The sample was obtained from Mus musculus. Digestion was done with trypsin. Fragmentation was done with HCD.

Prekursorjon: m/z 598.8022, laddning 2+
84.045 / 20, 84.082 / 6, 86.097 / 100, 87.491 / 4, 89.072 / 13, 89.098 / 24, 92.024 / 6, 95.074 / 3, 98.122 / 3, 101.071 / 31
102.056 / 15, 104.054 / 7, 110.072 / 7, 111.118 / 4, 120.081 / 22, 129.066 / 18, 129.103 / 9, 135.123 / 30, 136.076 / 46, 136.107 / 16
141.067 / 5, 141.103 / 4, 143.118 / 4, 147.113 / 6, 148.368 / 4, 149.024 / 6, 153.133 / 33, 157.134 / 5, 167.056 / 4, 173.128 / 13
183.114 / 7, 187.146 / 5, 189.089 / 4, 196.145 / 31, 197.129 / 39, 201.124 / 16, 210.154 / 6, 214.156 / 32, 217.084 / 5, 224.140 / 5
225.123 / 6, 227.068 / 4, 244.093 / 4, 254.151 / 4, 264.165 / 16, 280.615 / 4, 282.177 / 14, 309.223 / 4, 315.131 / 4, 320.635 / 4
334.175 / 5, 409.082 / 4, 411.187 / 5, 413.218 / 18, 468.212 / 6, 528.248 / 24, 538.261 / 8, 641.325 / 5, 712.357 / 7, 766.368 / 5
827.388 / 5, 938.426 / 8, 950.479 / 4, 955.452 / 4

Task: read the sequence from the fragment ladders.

For precursor m/z 598.8022 and charge 2+: neutral mass 1195.590 Da.

We read the y series from the C-terminus, starting from water plus a proton (19.018):
y1 153.133: +134.115 = K(+6.02)
y2 282.177: +129.044 = E
y3 413.218: +131.041 = M
y4 528.248: +115.030 = D
y5 641.325: +113.077 = L/I
y6 712.357: +71.032 = A
y7 827.388: +115.031 = D
y8 955.452: +128.064 = Q
Interval from the last y ion to the full peptide (MH+): 241.15 = a mass that would fit L/I + Q

So far the sequence reads {241.15}QDALDMEK[+6.0201], with masses in place of the unread parts. L stands for leucine or isoleucine, which have the same mass.

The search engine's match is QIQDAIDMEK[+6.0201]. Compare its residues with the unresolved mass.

241.15 Da is QI, whose residues add up to 241.143.
Its calculated mass is 1195.585 Da, and the precursor gives 1195.590.

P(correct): 0.99
Interpreted peaks: y1 +K[+6.0201] (153.133); y2 +E (282.177); y3 +M (413.218); y4 +D (528.248); y5 +I (641.325); y6 +A (712.357); y7 +D (827.388); y8 +Q (955.452); y1-H2O (135.123); y1-NH3 (136.107); y2-H2O (264.165); y8-NH3 (938.426); b2-H2O (224.140); b2-NH3 (225.123); b4-NH3 (468.212); b5-H2O (538.261); b7-H2O (766.368); a1 (101.071); a2 (214.156); int(QD) (244.093); int(QDA) (315.131); E-H2O immonium (84.045); L/I immonium (86.097); E immonium (102.056); M immonium (104.054)